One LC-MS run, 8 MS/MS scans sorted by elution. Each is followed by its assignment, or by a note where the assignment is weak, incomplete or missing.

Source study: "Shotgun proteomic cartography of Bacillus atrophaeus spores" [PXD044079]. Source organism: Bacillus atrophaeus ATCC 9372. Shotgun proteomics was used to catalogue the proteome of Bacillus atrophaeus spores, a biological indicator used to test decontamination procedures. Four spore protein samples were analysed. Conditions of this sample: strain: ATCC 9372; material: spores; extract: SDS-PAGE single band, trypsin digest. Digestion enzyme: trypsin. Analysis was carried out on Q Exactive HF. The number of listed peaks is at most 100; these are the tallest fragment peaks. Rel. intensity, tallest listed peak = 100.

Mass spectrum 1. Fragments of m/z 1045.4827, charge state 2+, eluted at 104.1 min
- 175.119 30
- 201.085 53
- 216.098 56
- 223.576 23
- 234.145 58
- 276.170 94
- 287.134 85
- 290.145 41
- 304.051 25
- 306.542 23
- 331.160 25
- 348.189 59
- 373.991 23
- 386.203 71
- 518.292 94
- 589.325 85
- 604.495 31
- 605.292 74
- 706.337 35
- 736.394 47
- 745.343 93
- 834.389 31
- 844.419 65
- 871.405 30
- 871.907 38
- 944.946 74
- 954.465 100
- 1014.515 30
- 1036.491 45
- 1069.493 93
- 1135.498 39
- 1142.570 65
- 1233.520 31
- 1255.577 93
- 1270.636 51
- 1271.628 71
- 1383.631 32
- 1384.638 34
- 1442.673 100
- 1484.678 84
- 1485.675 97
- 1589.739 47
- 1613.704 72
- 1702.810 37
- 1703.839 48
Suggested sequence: AEFKETQWDSMFAGLNSK isolated at M+1
How sure: 90%
Also possible: none close
Intensity explained: 57%
Species: Bacillus atrophaeus
Peak annotations: 234.145 (y2), 348.189 (y3), 518.292 (y5), 589.325 (y6), 736.394 (y7), 954.465 (y9), 1069.493 (y10), 1255.577 (y11), 1383.631 (y12), 1484.678 (y13), 1613.704 (y14), 944.946 (y16++), 201.085 (b2), 605.292 (b5), 706.337 (b6), 834.389 (b7), 1135.498 (b9), 871.405 (b15++), 331.160 (y3-NH3), 276.170 (internal-FK), 871.907 (b15++ isotope), 1384.638 (y12 isotope), 1485.675 (y13 isotope)

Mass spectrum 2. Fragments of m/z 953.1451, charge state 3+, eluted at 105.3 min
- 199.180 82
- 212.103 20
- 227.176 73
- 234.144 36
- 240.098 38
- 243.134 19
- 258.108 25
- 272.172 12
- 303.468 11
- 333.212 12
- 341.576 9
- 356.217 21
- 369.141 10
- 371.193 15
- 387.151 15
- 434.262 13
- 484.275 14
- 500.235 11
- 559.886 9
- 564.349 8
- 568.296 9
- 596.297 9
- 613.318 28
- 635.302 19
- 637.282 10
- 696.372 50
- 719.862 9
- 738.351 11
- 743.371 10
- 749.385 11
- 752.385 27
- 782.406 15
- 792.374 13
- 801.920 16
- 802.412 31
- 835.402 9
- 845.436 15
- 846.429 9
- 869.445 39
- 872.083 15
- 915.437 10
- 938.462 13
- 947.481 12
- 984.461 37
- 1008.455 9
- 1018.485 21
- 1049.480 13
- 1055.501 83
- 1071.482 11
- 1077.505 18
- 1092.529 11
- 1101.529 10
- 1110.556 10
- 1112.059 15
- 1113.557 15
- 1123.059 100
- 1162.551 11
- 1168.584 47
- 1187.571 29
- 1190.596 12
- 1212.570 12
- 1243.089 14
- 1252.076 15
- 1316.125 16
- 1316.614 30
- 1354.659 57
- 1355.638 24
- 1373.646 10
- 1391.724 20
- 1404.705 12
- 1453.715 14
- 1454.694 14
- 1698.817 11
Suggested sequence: LLEQEPITTDGGKVWIADSSNFTVSK plus a sodium ion in place of a proton (+21.982 Da), site not determined
How sure: 90%
Also possible: none close
Species: Bacillus atrophaeus
Peak annotations: 234.144 (y2), 333.212 (y3), 434.262 (y4), 782.406 (y7), 869.445 (y8), 984.461 (y9), 1055.501 (y10), 1168.584 (y11), 1354.659 (y12), 1453.715 (y13), 1112.059 (y21++), 1187.571 (y22++), 1316.125 (y24++), 227.176 (b2), 356.217 (b3), 484.275 (b4), 635.302 (b5), 845.436 (b7), 1162.551 (b10), 1404.705 (b13), 752.385 (b14++), 1212.570 (b22++), 1243.089 (y23-NH3++), 743.371 (b14-H2O++), 199.180 (a2), 947.481 (precursor-NH3+++), 240.098 (internal-EQ-H2O), 243.134 (internal-LE), 258.108 (internal-EQ), 371.193 (internal-LEQ)

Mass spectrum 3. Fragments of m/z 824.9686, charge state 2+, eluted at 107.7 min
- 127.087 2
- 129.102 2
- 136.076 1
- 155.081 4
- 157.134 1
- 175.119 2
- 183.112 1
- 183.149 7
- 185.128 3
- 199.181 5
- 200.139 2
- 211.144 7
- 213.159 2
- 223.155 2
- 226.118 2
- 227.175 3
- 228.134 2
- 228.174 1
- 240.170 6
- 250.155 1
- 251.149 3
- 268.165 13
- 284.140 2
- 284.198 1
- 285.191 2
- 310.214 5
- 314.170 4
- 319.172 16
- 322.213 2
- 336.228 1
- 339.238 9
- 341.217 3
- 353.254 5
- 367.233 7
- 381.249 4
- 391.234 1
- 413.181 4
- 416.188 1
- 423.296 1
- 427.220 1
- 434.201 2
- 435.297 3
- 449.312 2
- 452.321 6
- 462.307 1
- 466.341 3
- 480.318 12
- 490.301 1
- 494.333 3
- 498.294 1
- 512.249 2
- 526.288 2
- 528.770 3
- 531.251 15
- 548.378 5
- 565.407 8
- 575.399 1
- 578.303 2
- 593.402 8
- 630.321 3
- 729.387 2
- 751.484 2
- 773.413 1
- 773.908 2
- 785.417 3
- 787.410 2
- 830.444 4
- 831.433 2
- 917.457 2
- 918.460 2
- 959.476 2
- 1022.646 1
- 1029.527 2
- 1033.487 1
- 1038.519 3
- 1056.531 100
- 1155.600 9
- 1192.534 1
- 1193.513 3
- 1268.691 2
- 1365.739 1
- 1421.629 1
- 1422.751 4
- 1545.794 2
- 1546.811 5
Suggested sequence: LLGPIVPETVVPN[+0.9840]GSR
How sure: 99%
Also possible: none close
Mass error: +1.9 ppm
Intensity explained: 68%
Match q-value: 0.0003
Species: Bacillus atrophaeus
Peak annotations: 175.119 (y1), 319.172 (y3), 434.201 (y4), 531.251 (y5), 630.321 (y6), 729.387 (y7), 830.444 (y8), 959.476 (y9), 1056.531 (y10), 528.770 (y10++), 1155.600 (y11), 578.303 (y11++), 1268.691 (y12), 1365.739 (y13), 1422.751 (y14), 227.175 (b2), 284.198 (b3), 381.249 (b4), 494.333 (b5), 593.402 (b6), 416.188 (y4-H2O), 1038.519 (y10-H2O), 199.181 (a2), 353.254 (a4), 466.341 (a5), 565.407 (a6), 127.087 (internal-GP-CO), 155.081 (internal-GP), 183.149 (internal-PI-CO), 211.144 (internal-PI), 213.159 (internal-IV), 268.165 (internal-LGP), 310.214 (internal-PIV), 367.233 (internal-GPIV), 427.220 (internal-VPET), 526.288 (internal-PETVV)

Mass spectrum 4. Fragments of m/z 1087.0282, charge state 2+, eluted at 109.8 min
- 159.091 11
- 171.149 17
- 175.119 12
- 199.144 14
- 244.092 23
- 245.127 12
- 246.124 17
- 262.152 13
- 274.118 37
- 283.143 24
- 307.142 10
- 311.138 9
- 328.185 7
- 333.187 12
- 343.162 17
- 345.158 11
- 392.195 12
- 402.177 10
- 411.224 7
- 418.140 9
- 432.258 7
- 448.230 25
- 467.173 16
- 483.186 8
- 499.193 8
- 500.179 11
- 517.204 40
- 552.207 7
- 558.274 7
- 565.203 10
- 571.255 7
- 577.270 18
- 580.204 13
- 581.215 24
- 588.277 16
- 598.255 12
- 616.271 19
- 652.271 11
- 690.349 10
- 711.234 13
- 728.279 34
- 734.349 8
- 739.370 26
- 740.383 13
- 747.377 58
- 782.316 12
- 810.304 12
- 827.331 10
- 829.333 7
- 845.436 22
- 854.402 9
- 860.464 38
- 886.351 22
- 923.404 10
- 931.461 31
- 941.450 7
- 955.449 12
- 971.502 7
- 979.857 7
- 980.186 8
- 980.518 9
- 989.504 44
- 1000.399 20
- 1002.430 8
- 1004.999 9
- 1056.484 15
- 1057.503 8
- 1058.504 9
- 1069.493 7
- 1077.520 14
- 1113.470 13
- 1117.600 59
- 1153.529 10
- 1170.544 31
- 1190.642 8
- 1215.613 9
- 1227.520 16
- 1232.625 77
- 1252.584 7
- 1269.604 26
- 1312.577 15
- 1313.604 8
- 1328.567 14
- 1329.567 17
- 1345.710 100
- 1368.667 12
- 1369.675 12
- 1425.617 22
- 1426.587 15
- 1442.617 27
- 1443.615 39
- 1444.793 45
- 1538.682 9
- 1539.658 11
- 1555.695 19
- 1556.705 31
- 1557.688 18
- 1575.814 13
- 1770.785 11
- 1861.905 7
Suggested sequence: YFGDNMVIDKEIGLEWSR isolated at M+1
How sure: 99%
Also possible: none close
Intensity explained: 49%
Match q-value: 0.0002
Species: Bacillus atrophaeus
Peak annotations: 175.119 (y1), 262.152 (y2), 448.230 (y3), 577.270 (y4), 690.349 (y5), 747.377 (y6), 860.464 (y7), 989.504 (y8), 1117.600 (y9), 1232.625 (y10), 1345.710 (y11), 1444.793 (y12), 1575.814 (y13), 845.436 (y14++), 1861.905 (y16), 931.461 (y16++), 1004.999 (y17++), 311.138 (b2), 483.186 (b4), 728.279 (b6), 827.331 (b7), 1312.577 (b11), 245.127 (y2-NH3), 971.502 (y8-H2O), 1215.613 (y10-NH3), 580.204 (b5-NH3), 711.234 (b6-NH3), 810.304 (b7-NH3), 923.404 (b8-NH3), 854.402 (b15-NH3++), 283.143 (a2), 1077.520 (precursor-H2O++), 246.124 (internal-WS-CO), 274.118 (internal-WS), 328.185 (internal-VID), 345.158 (internal-NMV), 418.140 (internal-GDNM), 159.091 (immonium W)

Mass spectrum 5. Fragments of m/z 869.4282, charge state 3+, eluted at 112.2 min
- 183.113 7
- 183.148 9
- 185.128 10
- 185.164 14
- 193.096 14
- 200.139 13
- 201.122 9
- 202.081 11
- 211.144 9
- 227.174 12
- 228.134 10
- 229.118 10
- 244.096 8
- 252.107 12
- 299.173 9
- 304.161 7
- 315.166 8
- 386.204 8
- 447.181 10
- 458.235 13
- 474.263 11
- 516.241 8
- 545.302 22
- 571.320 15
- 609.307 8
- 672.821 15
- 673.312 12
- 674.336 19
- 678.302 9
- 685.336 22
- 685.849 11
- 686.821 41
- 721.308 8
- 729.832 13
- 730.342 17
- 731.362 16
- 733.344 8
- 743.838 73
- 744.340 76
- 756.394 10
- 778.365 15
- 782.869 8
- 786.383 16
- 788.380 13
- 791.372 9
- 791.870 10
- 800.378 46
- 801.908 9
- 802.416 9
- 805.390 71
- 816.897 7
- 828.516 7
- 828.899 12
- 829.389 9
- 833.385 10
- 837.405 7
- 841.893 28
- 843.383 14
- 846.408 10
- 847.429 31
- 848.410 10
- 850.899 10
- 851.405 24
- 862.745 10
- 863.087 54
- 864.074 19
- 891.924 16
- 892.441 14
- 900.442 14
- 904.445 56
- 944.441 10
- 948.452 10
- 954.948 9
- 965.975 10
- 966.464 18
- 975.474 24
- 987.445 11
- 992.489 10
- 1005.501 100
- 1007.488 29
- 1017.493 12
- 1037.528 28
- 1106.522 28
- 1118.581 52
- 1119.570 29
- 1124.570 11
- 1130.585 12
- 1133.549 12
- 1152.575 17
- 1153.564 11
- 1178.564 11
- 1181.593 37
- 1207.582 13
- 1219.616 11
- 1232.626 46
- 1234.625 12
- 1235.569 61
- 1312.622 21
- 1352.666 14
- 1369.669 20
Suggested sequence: TRAEIFEQMEHNLTVMEAAVER isolated at M+2
How sure: 99%
Also possible: none close
Intensity explained: 60%
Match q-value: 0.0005
Species: Bacillus atrophaeus
Peak annotations: 304.161 (y2), 474.263 (y4), 545.302 (y5), 674.336 (y6), 805.390 (y7), 904.445 (y8), 1005.501 (y9), 1118.581 (y10), 1232.626 (y11), 1369.669 (y12), 685.336 (y12++), 1017.493 (y17++), 458.235 (b4), 571.320 (b5), 847.429 (b7), 975.474 (b8), 1106.522 (b9), 1235.569 (b10), 686.821 (b11++), 743.838 (b12++), 800.378 (b13++), 850.899 (b14++), 900.442 (b15++), 965.975 (b16++), 386.204 (y3-NH3), 1352.666 (y12-NH3), 678.302 (b11-NH3++), 791.372 (b13-H2O++), 791.870 (b13-NH3++), 841.893 (b14-H2O++), 891.924 (b15-NH3++), 862.745 (precursor-H2O+++), 863.087 (precursor-NH3+++), 183.113 (internal-TV-H2O), 200.139 (internal-NL-CO), 201.122 (internal-TV), 228.134 (internal-NL), 229.118 (internal-VE), 252.107 (internal-HN), 744.340 (b12++ isotope), 851.405 (b14++ isotope)

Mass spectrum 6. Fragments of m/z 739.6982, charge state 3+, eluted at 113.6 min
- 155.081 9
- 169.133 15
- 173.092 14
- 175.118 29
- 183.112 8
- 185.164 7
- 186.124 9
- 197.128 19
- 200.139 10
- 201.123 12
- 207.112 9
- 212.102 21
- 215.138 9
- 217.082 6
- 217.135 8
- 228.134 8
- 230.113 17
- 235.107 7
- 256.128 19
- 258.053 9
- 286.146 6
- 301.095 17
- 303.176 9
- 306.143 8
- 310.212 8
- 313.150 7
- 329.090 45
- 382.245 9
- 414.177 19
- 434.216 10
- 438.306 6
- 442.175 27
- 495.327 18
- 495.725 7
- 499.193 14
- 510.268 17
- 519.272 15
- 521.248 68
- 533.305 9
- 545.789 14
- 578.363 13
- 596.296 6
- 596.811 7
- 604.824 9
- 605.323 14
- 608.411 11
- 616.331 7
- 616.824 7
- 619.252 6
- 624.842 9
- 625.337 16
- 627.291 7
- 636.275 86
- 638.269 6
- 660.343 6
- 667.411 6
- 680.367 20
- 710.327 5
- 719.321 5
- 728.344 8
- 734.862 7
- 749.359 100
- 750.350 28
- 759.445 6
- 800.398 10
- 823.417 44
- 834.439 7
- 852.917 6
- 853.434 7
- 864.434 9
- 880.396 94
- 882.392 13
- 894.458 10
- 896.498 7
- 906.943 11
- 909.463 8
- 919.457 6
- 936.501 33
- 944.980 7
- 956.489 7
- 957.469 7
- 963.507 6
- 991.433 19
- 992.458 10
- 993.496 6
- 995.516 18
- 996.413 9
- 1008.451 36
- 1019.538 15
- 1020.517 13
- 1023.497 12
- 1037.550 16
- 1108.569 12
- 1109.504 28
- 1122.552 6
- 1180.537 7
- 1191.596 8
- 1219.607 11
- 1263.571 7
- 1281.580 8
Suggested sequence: C[+39.9949]NALGKPVITATQMLDSMQR
How sure: 75%
Also possible: other (confidence 25%)
Peak annotations: 175.118 (y1), 303.176 (y2), 434.216 (y3), 521.248 (y4), 636.275 (y5), 749.359 (y6), 880.396 (y7), 1008.451 (y8), 1109.504 (y9), 1180.537 (y10), 1281.580 (y11), 258.053 (b2), 329.090 (b3), 442.175 (b4), 499.193 (b5), 627.291 (b6), 823.417 (b8), 936.501 (b9), 1037.550 (b10), 519.272 (b10++), 1108.569 (b11), 605.323 (b12++), 734.862 (b14++), 286.146 (y2-NH3), 619.252 (y5-NH3), 991.433 (y8-NH3), 495.725 (y8-H2O++), 1263.571 (y11-H2O), 919.457 (b9-NH3), 1019.538 (b10-H2O), 1020.517 (b10-NH3), 510.268 (b10-H2O++), 545.789 (b11-H2O++), 596.811 (b12-NH3++), 660.343 (b13-H2O++), 301.095 (a3), 414.177 (a4), 155.081 (internal-TA-H2O), 169.133 (internal-PV-CO), 173.092 (internal-TA), 186.124 (internal-GK), 197.128 (internal-PV), 212.102 (internal-TQ-H2O), 215.138 (internal-IT), 230.113 (internal-TQ), 310.212 (internal-PVI), 382.245 (internal-GKPV), 438.306 (internal-KPVI)

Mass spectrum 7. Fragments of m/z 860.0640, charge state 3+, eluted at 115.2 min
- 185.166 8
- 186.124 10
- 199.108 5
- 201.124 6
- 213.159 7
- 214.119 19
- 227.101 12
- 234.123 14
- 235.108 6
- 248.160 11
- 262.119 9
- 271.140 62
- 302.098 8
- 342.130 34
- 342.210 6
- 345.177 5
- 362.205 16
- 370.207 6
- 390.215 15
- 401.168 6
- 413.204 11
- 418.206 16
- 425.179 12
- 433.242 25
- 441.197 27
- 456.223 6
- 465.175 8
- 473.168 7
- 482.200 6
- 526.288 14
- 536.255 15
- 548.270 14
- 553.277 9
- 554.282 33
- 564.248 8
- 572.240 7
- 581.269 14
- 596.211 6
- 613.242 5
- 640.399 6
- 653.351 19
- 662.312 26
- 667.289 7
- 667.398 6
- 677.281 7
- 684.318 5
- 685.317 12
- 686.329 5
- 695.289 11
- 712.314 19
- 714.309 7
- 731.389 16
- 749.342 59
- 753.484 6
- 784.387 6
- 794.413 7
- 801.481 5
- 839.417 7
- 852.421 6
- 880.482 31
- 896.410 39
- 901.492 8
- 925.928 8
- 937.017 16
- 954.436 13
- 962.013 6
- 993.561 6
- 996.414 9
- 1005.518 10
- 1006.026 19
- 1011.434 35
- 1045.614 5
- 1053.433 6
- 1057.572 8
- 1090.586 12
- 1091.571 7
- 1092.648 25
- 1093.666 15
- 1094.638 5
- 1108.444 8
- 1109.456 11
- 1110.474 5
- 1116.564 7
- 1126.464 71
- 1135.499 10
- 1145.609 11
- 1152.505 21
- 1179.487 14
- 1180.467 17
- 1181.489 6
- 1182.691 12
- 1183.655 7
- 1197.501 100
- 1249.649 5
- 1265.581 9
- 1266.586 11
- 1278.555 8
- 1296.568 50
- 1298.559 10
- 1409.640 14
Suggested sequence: GVNFYM[+15.9949]PEDVLVADDFSNDANTK isolated at M+1
How sure: 45%
Also possible: GVNFYMP[+15.9949]EDVLVADDFSNDANTK isolated at M+1 (confidence 40%)
Same sequence; the site is what is uncertain.
Species: Bacillus atrophaeus
Peak annotations for the leading candidate: 248.160 (y2), 362.205 (y3), 433.242 (y4), 548.270 (y5), 662.312 (y6), 749.342 (y7), 896.410 (y8), 1011.434 (y9), 1126.464 (y10), 1197.501 (y11), 1296.568 (y12), 1409.640 (y13), 271.140 (b3), 418.206 (b4), 581.269 (b5), 345.177 (y3-NH3), 1108.444 (y10-H2O), 1109.456 (y10-NH3), 1179.487 (y11-H2O), 1180.467 (y11-NH3), 1278.555 (y12-H2O), 564.248 (b5-NH3), 390.215 (a4), 553.277 (a5), 185.166 (internal-VL-CO), 186.124 (internal-VN-CO), 199.108 (internal-PE-CO), 213.159 (internal-VL), 214.119 (internal-VN), 227.101 (internal-PE), 234.123 (internal-NF-CO), 235.108 (internal-FS), 262.119 (internal-NF), 302.098 (internal-ADD), 342.130 (internal-PED), 401.168 (internal-VADD), 425.179 (internal-NFY), 441.197 (internal-PEDV), 554.282 (internal-PEDVL), 653.351 (internal-PEDVLV)

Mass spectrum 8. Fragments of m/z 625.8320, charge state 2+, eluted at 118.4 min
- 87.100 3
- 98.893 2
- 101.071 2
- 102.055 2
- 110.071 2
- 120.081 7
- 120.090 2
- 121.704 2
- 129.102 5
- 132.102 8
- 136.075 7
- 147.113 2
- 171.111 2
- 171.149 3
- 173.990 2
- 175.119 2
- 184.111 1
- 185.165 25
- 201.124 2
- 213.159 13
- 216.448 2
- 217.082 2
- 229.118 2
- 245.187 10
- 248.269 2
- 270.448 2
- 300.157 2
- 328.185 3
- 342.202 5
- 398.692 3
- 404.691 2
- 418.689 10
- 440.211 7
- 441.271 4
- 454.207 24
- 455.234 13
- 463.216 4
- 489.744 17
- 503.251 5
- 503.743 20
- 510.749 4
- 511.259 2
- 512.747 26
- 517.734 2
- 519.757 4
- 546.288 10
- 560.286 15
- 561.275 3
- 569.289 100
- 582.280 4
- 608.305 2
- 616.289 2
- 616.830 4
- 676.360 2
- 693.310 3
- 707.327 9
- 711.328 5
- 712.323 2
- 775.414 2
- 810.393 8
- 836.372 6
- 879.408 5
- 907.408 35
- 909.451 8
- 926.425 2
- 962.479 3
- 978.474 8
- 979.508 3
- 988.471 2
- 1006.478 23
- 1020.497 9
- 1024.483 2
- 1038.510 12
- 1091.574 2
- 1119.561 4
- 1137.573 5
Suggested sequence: LVEVVEEAVII with a calcium ion in place of two protons (+37.947 Da); the site is not settled
How sure: 90%
Also possible: none close
Species: Bacillus atrophaeus
Peak annotations: 132.102 (y1), 245.187 (y2), 711.328 (y6), 810.393 (y7), 1038.510 (y9), 1137.573 (y10), 213.159 (b2), 342.202 (b3), 441.271 (b4), 707.327 (b6), 836.372 (b7), 907.408 (b8), 1006.478 (b9), 1119.561 (b10), 693.310 (y6-H2O), 1020.497 (y9-H2O), 988.471 (b9-H2O), 185.165 (a2), 1091.574 (a10), 616.830 (precursor-H2O++), 300.157 (internal-EAV), 328.185 (internal-VEV), 102.055 (immonium E)